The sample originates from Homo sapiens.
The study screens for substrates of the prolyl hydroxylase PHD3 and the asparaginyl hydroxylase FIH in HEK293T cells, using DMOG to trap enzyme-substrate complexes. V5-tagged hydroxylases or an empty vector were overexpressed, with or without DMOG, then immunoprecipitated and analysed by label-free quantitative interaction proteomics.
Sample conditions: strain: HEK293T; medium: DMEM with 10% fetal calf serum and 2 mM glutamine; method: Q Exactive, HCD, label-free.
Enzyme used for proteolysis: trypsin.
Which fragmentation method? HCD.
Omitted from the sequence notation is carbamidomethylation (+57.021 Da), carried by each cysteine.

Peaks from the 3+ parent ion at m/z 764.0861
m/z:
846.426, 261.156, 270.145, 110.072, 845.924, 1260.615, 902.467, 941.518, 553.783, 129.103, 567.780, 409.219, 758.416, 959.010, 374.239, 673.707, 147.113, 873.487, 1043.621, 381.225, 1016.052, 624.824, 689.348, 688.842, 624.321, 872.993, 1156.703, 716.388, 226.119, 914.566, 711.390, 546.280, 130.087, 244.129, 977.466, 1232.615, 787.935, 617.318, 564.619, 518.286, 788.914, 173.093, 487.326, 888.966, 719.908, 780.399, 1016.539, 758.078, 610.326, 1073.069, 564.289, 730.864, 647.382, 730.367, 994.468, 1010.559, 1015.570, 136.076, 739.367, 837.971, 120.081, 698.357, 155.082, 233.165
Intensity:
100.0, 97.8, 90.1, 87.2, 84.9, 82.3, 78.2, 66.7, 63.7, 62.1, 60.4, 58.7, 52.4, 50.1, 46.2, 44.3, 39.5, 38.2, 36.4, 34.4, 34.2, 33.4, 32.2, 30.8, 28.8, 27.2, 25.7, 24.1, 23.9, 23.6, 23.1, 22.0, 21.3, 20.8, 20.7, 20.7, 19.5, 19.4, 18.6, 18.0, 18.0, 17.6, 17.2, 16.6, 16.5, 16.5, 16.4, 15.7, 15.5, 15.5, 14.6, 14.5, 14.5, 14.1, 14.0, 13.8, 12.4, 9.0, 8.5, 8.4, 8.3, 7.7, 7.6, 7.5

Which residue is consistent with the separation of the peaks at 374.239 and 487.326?
The spacing of 113.087 matches leucine or isoleucine (L/I), whose residue mass is 113.084.

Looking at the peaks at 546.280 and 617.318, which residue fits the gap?
Subtraction gives 71.038, which matches the residue mass of alanine (A) (71.037).

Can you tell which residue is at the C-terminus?
It is lysine (K).

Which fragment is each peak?
Imm-H = 110.072; y1-H2O = 129.103; y1-NH3 = 130.087; y1 = 147.113; y2-NH3 = 244.129; y2 = 261.156; y3 = 374.239; a4 = 381.225; b4 = 409.219; y4 = 487.326; a5 = 518.286; b5 = 546.280; b11(2+) = 567.780; b6 = 617.318; b12(2+) = 624.321; b12(2+) iso1 = 624.824; y11(2+) = 647.382; b13(2+) = 688.842; b13(2+) iso1 = 689.348; b7 = 716.388; b14-H2O(2+) = 730.367; b14-H2O(2+) iso1 = 730.864; b14(2+) = 739.367; parent-H2O(3+) = 758.078; parent-NH3(3+) = 758.416; y14(2+) = 787.935; b15(2+) = 788.914; b16(2+) = 845.924; b16(2+) iso1 = 846.426; y16(2+) = 872.993; y16(2+) iso1 = 873.487; b17(2+) = 902.467; y8 = 914.566; y17(2+) = 941.518; b18(2+) = 959.010; y9 = 1043.621; y10 = 1156.703

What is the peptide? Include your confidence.
SALHHAVHSGHLETVNLLLNK - 99%

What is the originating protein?
Serine/threonine-protein phosphatase 6 regulatory ankyrin repeat subunit C (ANKRD52, Q8NB46), residues 142 to 162.